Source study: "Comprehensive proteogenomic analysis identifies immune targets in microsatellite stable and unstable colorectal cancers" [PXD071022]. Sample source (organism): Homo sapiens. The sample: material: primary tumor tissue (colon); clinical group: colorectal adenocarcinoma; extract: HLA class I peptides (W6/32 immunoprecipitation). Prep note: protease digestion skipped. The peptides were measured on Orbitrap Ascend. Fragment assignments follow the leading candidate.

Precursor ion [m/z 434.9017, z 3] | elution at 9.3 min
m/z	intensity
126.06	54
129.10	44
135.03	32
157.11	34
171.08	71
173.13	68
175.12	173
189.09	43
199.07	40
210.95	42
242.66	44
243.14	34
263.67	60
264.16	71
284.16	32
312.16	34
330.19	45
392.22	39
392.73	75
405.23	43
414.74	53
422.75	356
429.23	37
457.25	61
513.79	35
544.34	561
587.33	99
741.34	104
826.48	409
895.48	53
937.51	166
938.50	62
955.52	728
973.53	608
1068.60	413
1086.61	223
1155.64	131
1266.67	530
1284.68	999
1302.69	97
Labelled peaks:
175.12,y1
544.34,y4
330.19,y5^2
422.75,y7^2
973.53,y8
1086.61,y9
587.33,y10^2
157.11,y1-18
264.16,y4-17^2
826.48,y7-18
955.52,y8-18
1068.60,y9-18
1155.64,y10-18
199.07,b2-18
312.16,b3-18
741.34,b7-18
189.09,a2
1302.69,precursor
243.14,internal IE
457.25,internal KDGR
Ranking:
* ESIEGKDGRRR - 99%
PTMs: none
Molecular formula: C51H91N21O19
Monoisotopic mass: 1301.6800 Da
Precursor error: +2.5 ppm
Bond coverage: 7 of 10
Species: Homo sapiens
Order not shown by the fragments: G5-K6, G8-R10